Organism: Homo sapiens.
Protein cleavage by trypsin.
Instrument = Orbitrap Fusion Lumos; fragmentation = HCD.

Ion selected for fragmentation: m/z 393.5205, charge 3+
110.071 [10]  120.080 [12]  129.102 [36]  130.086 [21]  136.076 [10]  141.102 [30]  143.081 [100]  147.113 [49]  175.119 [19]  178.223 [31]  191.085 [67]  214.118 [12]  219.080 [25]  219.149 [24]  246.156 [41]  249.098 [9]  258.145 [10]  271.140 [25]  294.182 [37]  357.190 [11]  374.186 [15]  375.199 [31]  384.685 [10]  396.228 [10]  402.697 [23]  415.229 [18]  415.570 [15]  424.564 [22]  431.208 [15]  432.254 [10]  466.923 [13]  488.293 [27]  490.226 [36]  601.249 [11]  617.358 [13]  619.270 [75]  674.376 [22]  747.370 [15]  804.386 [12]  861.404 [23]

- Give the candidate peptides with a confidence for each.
  SMVK[+114.0429]EDEAR (prob. 99%)

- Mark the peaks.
  175.119 y1
246.156 y2
375.199 y3
490.226 y4
619.270 y5
861.404 y6
431.208 y6^2+
219.080 b2
357.190 y3-H2O
191.085 a2

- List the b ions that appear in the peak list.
  b2.